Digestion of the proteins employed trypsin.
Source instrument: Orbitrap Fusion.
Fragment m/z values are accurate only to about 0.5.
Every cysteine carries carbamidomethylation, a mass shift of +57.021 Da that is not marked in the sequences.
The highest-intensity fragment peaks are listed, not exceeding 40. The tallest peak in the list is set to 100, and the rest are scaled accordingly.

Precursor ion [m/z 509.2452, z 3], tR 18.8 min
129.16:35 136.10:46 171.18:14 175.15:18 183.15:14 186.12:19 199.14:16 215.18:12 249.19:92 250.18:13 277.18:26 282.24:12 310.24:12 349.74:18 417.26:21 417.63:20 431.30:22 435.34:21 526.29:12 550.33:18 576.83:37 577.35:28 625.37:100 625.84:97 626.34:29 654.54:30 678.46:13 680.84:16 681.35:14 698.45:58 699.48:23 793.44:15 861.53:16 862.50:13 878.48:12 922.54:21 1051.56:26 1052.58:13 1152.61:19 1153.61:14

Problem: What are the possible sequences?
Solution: FEPTEEDKDFIR
Probability correct: 0.99

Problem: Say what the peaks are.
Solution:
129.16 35 n/a
136.10 46 n/a
171.18 14 n/a
175.15 18 y1
183.15 14 n/a
186.12 19 n/a
199.14 16 n/a
215.18 12 n/a
249.19 92 a2
250.18 13 n/a
277.18 26 b2
282.24 12 n/a
310.24 12 n/a
349.74 18 n/a
417.26 21 n/a
417.63 20 y10+++
431.30 22 n/a
435.34 21 y3
526.29 12 y8++
550.33 18 y4
576.83 37 y9++
577.35 28 n/a
625.37 100 y10++
625.84 97 n/a
626.34 29 n/a
654.54 30 n/a
678.46 13 y5
680.84 16 y11-H2O++
681.35 14 n/a
698.45 58 n/a
699.48 23 n/a
793.44 15 y6
861.53 16 n/a
862.50 13 n/a
878.48 12 n/a
922.54 21 y7
1051.56 26 y8
1052.58 13 y8 13C
1152.61 19 y9
1153.61 14 y9 13C

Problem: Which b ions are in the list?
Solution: b2.